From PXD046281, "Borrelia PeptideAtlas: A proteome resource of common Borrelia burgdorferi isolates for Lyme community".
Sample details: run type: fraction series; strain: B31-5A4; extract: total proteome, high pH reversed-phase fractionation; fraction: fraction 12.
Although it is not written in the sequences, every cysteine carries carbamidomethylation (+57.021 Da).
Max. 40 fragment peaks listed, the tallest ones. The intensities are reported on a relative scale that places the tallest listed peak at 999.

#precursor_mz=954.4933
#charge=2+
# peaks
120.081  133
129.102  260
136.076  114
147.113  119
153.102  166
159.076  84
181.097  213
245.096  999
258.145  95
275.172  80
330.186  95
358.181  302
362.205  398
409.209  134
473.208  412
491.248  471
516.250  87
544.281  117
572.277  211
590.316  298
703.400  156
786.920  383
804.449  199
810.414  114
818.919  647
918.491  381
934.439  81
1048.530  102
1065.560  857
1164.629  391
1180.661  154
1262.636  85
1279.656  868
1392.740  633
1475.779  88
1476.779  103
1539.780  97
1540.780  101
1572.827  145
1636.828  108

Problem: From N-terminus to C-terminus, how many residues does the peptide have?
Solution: 17 amino acid residues.

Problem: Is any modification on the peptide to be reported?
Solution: Reportable modification: yes; oxidation on M5.

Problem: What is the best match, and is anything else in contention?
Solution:
  TGLPM[+15.9949]IDVFNTLVESQK (confidence 99%)

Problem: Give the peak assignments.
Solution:
imm F	120.081
y1-H2O	129.102
y1	147.113
b2	159.076
PM[+15.9949] internal	245.096
y2-NH3	258.145
y2	275.172
LPM[+15.9949] internal	358.181
y3	362.205
PM[+15.9949]ID internal	473.208
y4	491.248
b5	516.250
PM[+15.9949]IDV internal	572.277
y5	590.316
y6	703.400
y14-CH4SO++	786.920
y7	804.449
y14++	818.919
y8	918.491
y9-NH3	1048.530
y9	1065.560
y10	1164.629
y11-NH3	1262.636
y11	1279.656
y12	1392.740
y13-CH4SO	1475.779
y13-CH4SO isotope	1476.779
y13	1539.780
y13 isotope	1540.780
y14-CH4SO	1572.827
y14	1636.828

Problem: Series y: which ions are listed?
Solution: y1, y2, y3, y4, y5, y6, y7, y8, y9, y10, y11, y12, y13 and y14.

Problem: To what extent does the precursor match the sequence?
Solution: Referenced to the computed m/z of 954.4928, the error is +0.5 ppm.